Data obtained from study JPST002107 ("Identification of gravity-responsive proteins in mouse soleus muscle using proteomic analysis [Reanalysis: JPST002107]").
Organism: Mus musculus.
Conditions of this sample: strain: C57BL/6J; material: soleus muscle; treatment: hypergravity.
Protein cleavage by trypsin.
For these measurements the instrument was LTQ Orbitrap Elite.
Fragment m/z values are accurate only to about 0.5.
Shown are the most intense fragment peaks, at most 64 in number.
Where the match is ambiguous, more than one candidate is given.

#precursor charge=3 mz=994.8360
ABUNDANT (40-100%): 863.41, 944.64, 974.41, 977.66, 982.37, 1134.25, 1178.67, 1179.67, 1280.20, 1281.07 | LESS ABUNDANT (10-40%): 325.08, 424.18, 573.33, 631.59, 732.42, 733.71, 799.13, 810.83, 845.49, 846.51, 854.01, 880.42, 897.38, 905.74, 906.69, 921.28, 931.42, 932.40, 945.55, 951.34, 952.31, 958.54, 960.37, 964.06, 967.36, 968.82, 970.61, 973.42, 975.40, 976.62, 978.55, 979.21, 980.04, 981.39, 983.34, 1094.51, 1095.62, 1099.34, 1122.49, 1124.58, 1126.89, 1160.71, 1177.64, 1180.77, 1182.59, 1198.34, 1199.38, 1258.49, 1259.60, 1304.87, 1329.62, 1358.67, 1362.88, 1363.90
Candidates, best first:
- TFKNLFETLPLDSIGQGEPSAYGNINR picked at isotope +1 - 45%
- TFKNLFETLPLDSIGQGEPSAYGN(+0.98)INR - 5%
- TFKN(+0.98)LFETLPLDSIGQGEPSAYGNINR - 5%
Measured neutral mass: 2981.486 Da (M+1 peak)
Explained peaks for the leading candidate: 573.33 = y5, 810.83 = b14(2+), 863.41 = b7-17, 880.42 = b7, 931.42 = b17(2+), 944.64 = y18(2+), 981.39 = b8, 1094.51 = b9, 1095.62 = b9 13C, 1177.64 = y11, 1304.87 = b11